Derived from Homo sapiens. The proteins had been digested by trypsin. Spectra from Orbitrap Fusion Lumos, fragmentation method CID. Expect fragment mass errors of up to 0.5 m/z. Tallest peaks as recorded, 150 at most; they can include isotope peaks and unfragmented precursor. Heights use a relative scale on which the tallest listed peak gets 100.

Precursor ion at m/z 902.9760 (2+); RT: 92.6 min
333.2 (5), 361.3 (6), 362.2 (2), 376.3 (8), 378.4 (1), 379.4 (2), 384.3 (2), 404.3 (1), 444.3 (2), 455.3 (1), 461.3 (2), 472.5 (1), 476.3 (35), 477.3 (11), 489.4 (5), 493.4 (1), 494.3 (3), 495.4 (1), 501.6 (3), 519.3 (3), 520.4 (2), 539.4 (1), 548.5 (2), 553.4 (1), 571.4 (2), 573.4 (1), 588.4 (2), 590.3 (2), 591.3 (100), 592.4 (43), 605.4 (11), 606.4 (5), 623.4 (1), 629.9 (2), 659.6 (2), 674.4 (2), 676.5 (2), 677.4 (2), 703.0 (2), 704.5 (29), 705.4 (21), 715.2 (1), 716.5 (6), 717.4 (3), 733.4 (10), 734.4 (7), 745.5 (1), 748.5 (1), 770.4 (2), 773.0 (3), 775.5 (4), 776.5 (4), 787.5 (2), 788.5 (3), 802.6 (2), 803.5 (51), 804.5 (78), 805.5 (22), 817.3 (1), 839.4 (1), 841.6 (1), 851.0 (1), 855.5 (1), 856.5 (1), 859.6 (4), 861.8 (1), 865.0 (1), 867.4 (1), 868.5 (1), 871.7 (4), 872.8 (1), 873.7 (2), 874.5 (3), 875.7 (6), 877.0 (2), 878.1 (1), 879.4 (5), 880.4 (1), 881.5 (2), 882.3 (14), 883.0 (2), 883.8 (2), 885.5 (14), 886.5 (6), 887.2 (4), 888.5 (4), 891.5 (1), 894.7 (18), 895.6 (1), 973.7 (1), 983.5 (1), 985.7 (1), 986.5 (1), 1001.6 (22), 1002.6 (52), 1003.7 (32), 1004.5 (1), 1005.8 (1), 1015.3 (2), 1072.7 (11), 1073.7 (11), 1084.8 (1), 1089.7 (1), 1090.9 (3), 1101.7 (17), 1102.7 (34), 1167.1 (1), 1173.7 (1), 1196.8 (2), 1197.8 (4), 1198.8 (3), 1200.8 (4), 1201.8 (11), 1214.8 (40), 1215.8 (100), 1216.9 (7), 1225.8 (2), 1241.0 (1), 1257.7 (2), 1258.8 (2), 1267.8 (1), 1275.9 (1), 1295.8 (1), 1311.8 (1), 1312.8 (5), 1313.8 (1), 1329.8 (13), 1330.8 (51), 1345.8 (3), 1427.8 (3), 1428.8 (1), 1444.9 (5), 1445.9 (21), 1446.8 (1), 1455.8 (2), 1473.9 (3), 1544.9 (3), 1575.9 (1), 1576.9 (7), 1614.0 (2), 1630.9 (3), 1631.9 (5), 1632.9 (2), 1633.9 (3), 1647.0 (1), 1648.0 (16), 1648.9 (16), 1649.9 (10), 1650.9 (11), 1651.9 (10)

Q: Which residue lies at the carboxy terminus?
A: The residue is arginine (R).

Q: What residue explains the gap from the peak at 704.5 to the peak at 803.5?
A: For a gap of 99.0, the match is valine (V), with residue mass 99.1.

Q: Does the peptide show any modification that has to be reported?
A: Yes, it is modified: a TMT 6/10/11-plex tag on the N-terminus.

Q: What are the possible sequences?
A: [TMT6plex]-MDDIVVVAQGSQASR (prob. 0.99)

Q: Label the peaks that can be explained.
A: 591.3: b3, 804.5: y8, 1002.6: y10, 803.5: b5, 592.4: b3 iso1, 1214.8: y12, 476.3: b2, 1003.7: y10 iso1, 704.5: b4, 805.5: y8 iso1, 1001.6: b7, 1101.7: y11, 885.5: y9-H2O or b6-NH3, 1329.8: y13, 605.4: y6, 477.3: b2 iso1, 1072.7: b8, 733.4: y7, 361.3: b1, 716.5: y7-NH3, 606.4: y6 iso1, 1312.8: y13-NH3, 1200.8: b9, 1197.8: y12-NH3, 775.5: a5, 874.5: a6, 1630.9: b14, 1198.8: y12-NH3 iso1, 1427.8: y14-NH3, 717.4: y7-NH3 iso1, 588.4: y6-NH3, 787.5: y8-NH3, 1455.8: b12-NH3, 1196.8: y12-H2O, 362.2: b1 iso1, 1313.8: y13-NH3 iso1, 1428.8: y14-NH3 iso1